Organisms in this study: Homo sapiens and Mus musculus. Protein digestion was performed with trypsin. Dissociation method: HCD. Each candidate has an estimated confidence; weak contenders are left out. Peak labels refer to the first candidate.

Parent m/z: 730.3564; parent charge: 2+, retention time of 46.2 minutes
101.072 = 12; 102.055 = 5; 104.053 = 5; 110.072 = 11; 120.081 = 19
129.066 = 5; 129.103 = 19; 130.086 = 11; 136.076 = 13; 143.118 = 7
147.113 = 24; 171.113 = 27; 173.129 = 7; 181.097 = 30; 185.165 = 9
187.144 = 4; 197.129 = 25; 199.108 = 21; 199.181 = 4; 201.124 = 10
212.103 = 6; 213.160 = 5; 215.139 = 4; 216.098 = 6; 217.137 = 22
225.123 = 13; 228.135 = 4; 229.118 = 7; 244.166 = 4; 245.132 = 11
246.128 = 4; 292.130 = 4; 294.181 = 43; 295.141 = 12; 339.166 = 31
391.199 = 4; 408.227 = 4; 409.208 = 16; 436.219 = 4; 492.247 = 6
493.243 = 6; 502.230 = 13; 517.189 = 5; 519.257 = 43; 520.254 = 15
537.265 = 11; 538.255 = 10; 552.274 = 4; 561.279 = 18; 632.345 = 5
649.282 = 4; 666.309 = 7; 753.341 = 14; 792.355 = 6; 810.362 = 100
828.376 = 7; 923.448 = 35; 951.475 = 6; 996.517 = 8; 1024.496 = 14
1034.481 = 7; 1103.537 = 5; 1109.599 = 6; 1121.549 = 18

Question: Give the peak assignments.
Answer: 147.113 y1 +K; 294.181 y2 +F; 409.208 y3 +D; 538.255 y4 +E; 666.309 y5 +Q; 753.341 y6 +S; 810.362 y7 +G; 923.448 y8 +L; 1024.496 y9 +T; 1121.549 y10 +P; 561.279 y10^2+; 225.123 b2 +[Gln->pyro-Glu]-QI; 339.166 b3 +N; 436.219 b4 +P; 537.265 b5 +T; 129.103 y1-H2O; 130.086 y1-NH3; 391.199 y3-H2O; 649.282 y5-NH3; 792.355 y7-H2O; 1103.537 y10-H2O; 552.274 y10-H2O^2+; 519.257 b5-H2O; 632.345 b6-H2O; 1034.481 b10-NH3; 197.129 a2; 408.227 a4; 143.118 int. LG-CO; 171.113 int. LG; 181.097 int. PT-H2O; 187.144 int. TL-CO; 199.108 int. PT; 212.103 int. NP; 215.139 int. TL; 216.098 int. SQ; 228.135 int. IN; 101.072 imm Q; 102.055 imm E; 120.081 imm F

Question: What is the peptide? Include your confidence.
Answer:
1. [Gln->pyro-Glu]-QINPTLGSQEDFK (secure)